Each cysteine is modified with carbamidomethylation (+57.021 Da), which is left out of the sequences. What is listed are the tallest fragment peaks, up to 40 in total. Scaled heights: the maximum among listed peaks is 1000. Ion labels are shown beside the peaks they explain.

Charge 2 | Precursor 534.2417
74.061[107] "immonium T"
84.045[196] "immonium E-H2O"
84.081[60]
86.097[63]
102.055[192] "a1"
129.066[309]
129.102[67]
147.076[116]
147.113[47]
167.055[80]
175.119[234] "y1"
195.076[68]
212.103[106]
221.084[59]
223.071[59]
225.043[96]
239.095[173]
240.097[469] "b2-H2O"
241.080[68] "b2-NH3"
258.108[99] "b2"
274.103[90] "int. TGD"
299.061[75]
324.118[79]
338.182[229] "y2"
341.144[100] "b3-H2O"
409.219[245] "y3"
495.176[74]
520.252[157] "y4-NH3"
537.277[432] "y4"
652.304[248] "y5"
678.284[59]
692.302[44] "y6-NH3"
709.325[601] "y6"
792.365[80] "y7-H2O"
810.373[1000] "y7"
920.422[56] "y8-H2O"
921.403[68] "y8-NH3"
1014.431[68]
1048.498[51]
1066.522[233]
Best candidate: EQTGDQAYR
How sure: almost certain
Monoisotopic mass: 1066.4680 Da | Precursor error: +0.8 ppm | Cleavages seen: 7 of 8 | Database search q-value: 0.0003 | Taxon: Pseudomonas aeruginosa | Neutral mass: 1066.469 Da

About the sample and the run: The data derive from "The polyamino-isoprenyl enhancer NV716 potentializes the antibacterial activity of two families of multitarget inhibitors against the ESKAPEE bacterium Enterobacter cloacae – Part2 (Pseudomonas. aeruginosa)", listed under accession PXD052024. The specimen is from Pseudomonas aeruginosa BWHPSA046. Sample details: strain: PAO1; material: total cell lysate; extract: streptavidin enrichment of desthiobiotin-clicked proteins. The protease here was trypsin. What were the spectra measured on? Q Exactive Plus. Charge deconvolution was applied to those fragments whose charge was readable.